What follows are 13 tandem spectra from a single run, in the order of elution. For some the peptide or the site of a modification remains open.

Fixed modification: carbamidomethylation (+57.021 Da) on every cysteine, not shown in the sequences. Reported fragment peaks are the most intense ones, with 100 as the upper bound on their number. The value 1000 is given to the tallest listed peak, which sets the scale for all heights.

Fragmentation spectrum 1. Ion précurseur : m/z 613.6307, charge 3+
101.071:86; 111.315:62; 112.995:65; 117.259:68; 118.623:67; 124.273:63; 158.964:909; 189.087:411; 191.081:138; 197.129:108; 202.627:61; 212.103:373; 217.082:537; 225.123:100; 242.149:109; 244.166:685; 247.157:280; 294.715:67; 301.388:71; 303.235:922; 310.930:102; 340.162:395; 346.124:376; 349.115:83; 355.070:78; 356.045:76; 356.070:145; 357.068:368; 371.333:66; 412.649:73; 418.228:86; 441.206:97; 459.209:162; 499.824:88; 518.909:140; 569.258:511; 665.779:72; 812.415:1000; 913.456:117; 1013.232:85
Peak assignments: 244.166 y2 +PK; 812.415 y7; 913.456 y8 +T; 217.082 b2 +SE; 346.124 b3 +E; 459.209 b4 +L; 569.258 b5-18; 189.087 a2; 197.129 int(PV); 212.103 int(PN); 242.149 int(LQ); 340.162 int(QPN); 441.206 int(PNQT); 101.071 Q immonium
Candidate peptides: {"SEELQPNQTPVQEDPK": "90%"}
Calculated mass: 1837.8694 Da

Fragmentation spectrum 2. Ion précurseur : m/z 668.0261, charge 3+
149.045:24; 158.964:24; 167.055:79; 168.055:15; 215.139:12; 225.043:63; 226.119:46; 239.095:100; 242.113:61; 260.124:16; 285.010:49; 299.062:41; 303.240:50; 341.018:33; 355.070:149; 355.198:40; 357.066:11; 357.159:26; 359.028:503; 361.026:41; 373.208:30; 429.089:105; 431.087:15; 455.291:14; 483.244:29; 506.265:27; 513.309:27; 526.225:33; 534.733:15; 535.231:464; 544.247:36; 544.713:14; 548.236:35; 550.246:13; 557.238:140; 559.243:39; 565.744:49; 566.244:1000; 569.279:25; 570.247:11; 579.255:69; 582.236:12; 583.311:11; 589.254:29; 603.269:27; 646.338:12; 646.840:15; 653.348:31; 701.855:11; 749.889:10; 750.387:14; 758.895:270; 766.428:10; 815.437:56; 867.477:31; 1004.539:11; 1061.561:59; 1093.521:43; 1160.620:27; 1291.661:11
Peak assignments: 483.244 y4; 653.348 y6 +AV; 766.428 y7 +I; 867.477 y8 +T; 1004.539 y9 +H; 1061.561 y10 +G; 1160.620 y11 +V; 1291.661 y12 +M; 646.338 y12^2; 758.895 y14^2 +PQ; 815.437 y15^2 +L; 260.124 b3 +AST; 373.208 b4 +I; 701.855 y13-17^2; 749.889 y14-18^2; 750.387 y14-17^2; 242.113 b3-18; 355.198 b4-18; 646.840 y12^2+i
Candidate peptides: {"ASTILPQMVGHTIAVHNGR": "99%"}
Calculated mass: 2001.0578 Da

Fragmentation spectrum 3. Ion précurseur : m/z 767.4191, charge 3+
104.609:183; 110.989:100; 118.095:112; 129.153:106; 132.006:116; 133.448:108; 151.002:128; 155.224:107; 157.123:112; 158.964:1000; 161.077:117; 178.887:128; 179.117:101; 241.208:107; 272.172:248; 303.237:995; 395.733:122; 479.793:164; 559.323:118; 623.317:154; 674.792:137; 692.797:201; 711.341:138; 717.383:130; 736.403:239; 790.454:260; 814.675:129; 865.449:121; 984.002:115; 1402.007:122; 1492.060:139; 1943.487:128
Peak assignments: 623.317 y5; 736.403 y6 +L; 790.454 b7; 395.733 b7^2; 559.323 y5-64; 717.383 b13-18^2
Candidate peptides: {"KRPVPPDPVYNSTLLSM[Oxidation]TIR": "60%"}

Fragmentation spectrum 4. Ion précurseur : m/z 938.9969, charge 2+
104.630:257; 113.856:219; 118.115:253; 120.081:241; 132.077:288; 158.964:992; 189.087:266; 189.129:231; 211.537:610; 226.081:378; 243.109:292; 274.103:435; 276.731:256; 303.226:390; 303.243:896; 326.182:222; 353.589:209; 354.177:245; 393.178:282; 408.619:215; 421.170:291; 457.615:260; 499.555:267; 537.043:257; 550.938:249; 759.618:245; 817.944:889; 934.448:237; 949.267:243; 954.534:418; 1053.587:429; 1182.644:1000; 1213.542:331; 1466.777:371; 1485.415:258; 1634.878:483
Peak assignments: 954.534 y8; 1182.644 y10 +EV; 1634.878 y15; 817.944 y15^2; 243.109 b2 +NQ; 226.081 b2-17; 354.177 int(QPAG)
Candidate peptides: {"NQPAGQVEVVNVQELPR": "90%"}
Calculated mass: 1875.9803 Da

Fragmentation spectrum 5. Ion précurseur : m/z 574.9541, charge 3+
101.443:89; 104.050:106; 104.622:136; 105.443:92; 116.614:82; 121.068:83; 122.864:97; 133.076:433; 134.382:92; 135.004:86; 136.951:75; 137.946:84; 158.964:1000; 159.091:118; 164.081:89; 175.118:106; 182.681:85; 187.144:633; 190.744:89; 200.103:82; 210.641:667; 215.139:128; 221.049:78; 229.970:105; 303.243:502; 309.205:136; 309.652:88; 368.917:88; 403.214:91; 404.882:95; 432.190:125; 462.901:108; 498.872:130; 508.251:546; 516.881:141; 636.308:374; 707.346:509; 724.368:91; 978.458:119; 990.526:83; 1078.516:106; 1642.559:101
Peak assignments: 175.118 y1 +R; 508.251 y4 +GFE; 636.308 y5 +Q; 707.346 y6 +A; 978.458 y9 +DGV; 215.139 b2 +TL; 309.652 y5-18^2; 187.144 a2; 432.190 int(VANM[Oxidation])
Candidate peptides: {"TLVANM[Oxidation]VDGVAQGFER": "90%"}
Calculated mass: 1721.8407 Da

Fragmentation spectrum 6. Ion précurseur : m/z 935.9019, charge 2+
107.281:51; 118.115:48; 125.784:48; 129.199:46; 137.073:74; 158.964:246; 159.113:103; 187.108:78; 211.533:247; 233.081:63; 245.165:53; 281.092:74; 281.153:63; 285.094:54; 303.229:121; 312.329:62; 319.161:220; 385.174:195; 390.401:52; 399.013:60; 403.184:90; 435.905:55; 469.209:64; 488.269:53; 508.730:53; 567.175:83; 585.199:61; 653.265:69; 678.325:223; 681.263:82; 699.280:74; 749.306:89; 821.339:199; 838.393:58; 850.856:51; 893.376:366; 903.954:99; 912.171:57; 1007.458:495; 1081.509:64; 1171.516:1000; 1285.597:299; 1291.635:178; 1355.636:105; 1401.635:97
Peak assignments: none made
Candidate peptides: unidentified

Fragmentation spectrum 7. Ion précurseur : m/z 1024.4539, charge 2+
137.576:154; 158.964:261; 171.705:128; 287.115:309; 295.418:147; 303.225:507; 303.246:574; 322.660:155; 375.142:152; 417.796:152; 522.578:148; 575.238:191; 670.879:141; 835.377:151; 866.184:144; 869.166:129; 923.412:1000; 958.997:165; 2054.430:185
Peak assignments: none made
Candidate peptides: no reliable match

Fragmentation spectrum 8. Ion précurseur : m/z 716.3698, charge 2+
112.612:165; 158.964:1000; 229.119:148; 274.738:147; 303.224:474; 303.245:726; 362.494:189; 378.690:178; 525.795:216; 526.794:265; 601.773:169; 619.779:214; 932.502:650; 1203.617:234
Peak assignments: 932.502 y9; 1203.617 y12 +DGV; 229.119 b2 +VE
Candidate peptides: {"VEDGVTNALSELGK": "60%"}

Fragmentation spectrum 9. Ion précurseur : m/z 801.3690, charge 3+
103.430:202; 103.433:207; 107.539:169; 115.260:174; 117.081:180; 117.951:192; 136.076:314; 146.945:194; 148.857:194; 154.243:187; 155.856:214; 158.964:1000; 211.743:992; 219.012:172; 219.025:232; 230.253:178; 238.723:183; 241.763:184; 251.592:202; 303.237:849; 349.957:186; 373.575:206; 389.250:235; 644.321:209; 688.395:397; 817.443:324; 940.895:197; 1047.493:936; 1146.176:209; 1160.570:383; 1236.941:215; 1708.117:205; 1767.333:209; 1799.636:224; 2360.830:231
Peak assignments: 389.250 y3 +ITR; 688.395 y6 +GEI; 817.443 y7 +E; 1047.493 y9 +DD; 1160.570 y10 +I; 136.076 Y immonium
Candidate peptides: {"ESTDDITGM[Oxidation]YLIDDEGEIITR": "90%"}
Calculated mass: 2401.0843 Da

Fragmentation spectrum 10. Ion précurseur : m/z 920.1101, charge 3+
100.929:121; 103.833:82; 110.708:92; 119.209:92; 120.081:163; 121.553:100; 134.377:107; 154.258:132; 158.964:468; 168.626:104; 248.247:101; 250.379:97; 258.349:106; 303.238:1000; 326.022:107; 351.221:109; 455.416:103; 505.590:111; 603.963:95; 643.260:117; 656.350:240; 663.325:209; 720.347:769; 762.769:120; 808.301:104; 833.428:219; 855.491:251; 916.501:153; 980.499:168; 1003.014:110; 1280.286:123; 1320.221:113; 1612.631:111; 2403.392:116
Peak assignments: 663.325 y6; 720.347 y7 +G; 833.428 y8 +L; 980.499 y9 +F; 656.350 y7-64; 916.501 y9-64; 120.081 F immonium
Candidate peptides: {"FGM[Oxidation]SNLGPISLESSGGEVFLGGGLM[Oxidation]NR": "60%"}

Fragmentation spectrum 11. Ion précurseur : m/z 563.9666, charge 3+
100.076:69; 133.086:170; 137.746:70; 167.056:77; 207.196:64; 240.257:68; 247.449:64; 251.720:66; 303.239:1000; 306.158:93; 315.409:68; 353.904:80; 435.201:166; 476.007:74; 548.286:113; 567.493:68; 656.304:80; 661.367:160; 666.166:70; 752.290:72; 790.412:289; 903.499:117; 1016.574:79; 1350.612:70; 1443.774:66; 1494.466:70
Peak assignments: 306.158 y2 +MR; 435.201 y3 +E; 548.286 y4 +L; 661.367 y5 +L; 790.412 y6 +E; 903.499 y7 +L; 1016.574 y8 +L; 656.304 b8-18
Candidate peptides: {"ATGSTGQALLELLEMR": "90%"}
Calculated mass: 1688.8767 Da

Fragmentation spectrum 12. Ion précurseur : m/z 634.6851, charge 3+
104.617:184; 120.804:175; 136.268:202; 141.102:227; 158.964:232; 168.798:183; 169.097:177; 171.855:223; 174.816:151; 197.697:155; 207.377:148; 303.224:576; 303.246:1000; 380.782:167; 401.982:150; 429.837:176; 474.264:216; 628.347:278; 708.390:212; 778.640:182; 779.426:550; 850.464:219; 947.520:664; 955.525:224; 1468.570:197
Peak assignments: 708.390 y6; 779.426 y7 +A; 850.464 y8 +A; 947.520 y9 +P; 474.264 y9^2; 628.347 b6; 955.525 b9 +VLD
Candidate peptides: {"MLAQLAVLDPAAFSEVVK": "90%"}
Calculated mass: 1901.0332 Da

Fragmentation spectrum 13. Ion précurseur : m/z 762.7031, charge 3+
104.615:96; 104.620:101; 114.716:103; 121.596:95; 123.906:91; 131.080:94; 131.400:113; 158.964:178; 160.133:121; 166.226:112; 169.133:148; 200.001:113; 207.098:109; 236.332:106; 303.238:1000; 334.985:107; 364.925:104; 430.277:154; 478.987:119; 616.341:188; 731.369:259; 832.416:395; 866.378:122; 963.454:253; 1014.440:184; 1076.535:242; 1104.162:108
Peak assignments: 430.277 y4; 616.341 y6 +AD; 731.369 y7 +D; 832.416 y8 +T; 963.454 y9 +M; 1076.535 y10 +I; 1014.440 b8
Candidate peptides: {"MPNFFETFPVIMTDADGVVR": "90%"}
Calculated mass: 2285.0861 Da

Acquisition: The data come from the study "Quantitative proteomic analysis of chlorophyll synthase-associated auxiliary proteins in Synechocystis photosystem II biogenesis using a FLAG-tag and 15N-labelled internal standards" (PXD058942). This sample is of Synechocystis sp. PCC 6803 origin. The study examines how chlorophyll synthase (ChlG) associates with Ycf39 and the high-light-inducible proteins HliC and HliD during photosystem II biogenesis in Synechocystis. FLAG-tagged ChlG complexes were pulled down from thylakoid membranes and quantified by mass spectrometry against 15N-labelled artificial protein standards. The deposited runs are two replicate pulldowns from the HliC knock-out strain after a shift to high light. Proteins were digested with trypsin. Instrument of acquisition: Q Exactive HF.